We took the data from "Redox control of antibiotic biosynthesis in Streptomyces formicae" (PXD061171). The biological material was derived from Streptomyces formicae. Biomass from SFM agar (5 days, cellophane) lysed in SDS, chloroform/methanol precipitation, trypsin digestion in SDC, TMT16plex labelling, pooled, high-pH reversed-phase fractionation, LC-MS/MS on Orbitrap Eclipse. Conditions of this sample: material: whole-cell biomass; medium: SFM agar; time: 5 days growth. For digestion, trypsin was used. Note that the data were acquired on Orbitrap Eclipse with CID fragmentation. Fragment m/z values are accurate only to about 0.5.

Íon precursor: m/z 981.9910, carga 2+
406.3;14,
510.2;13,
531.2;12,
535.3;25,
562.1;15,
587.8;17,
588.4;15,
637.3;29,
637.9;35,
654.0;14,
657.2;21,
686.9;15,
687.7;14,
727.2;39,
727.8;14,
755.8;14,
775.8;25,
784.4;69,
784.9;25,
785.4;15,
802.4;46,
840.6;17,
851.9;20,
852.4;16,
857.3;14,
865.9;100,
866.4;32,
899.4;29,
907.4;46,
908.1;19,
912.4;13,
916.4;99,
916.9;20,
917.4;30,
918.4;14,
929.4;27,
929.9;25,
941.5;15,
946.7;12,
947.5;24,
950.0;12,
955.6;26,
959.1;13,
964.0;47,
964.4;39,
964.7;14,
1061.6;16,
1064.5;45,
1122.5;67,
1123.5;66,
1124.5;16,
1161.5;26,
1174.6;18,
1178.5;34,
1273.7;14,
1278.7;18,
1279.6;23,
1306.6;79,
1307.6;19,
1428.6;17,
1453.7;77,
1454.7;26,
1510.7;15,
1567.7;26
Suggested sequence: [TMTpro]-TEGPLDFNQFGGYTL
Certainty: medium
Also possible: [TMTpro]-TEGPLDFNQFGGYTI (very low)
The I/L forms fit the peaks equally well.
Precursor neutral mass: 1961.967 Da
Fragment annotation for the leading candidate:
m/z 1306.6: b9
m/z 1453.7: b10
m/z 784.4: b5-H2O
m/z 802.4: b5
m/z 1064.5: b7
m/z 1178.5: b8
m/z 899.4: b6-H2O or y8
m/z 1161.5: y10
m/z 1567.7: b12
m/z 1454.7: b10 isotope
m/z 535.3: b2
m/z 657.2: y6
m/z 1307.6: b9 isotope
m/z 1428.6: y13
m/z 1510.7: b11
m/z 785.4: y7
m/z 406.3: b1
m/z 510.2: y5